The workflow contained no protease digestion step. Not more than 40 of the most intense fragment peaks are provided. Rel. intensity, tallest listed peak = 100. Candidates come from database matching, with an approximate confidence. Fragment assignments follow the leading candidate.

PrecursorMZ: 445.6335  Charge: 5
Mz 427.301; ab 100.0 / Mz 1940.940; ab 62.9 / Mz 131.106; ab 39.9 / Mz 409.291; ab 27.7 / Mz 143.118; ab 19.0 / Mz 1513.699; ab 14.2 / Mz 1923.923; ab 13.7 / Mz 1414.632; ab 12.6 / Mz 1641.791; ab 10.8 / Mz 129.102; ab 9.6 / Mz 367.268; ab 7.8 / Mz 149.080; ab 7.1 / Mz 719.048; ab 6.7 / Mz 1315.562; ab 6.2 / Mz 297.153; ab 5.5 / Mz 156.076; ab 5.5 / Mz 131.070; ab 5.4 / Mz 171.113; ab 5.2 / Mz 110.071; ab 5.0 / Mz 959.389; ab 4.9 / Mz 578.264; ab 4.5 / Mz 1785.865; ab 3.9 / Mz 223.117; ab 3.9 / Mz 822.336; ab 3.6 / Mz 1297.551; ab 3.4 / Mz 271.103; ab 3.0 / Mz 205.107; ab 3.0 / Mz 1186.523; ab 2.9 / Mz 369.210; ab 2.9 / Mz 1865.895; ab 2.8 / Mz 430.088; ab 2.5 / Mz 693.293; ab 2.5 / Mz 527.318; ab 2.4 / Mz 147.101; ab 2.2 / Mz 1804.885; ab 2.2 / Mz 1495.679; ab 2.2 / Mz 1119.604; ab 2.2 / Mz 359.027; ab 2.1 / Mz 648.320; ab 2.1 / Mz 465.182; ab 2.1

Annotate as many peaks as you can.
156.076 is y1 +H, 271.103 is y2 +D, 465.182 is y4 +GH, 578.264 is y5 +L, 693.293 is y6 +D, 822.336 is y7 +E, 959.389 is y8 +H, 1186.523 is y10 +IN, 1315.562 is y11 +E, 1414.632 is y12 +V, 1513.699 is y13 +V, 1641.791 is y14 +K, 1940.940 is y17 +GEI, 171.113 is b2 +LG, 1297.551 is y11-H2O, 1495.679 is y13-H2O, 1865.895 is y16-H2O, 1923.923 is y17-NH3, 143.118 is a2, 110.071 is immonium H

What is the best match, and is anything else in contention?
{"LGLGEIKVVEINHEDLGHDH": "99%"}

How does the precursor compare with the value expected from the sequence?
Taking 445.6330 as the calculated m/z, the error equals +1.2 ppm.

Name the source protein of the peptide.
Solute carrier family 39 member 10 (SLC39A10, F1MM82), residues 89 to 108.

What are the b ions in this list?
b2.

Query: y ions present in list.
y1, y2, y4, y5, y6, y7, y8, y10, y11, y12, y13, y14 and y17.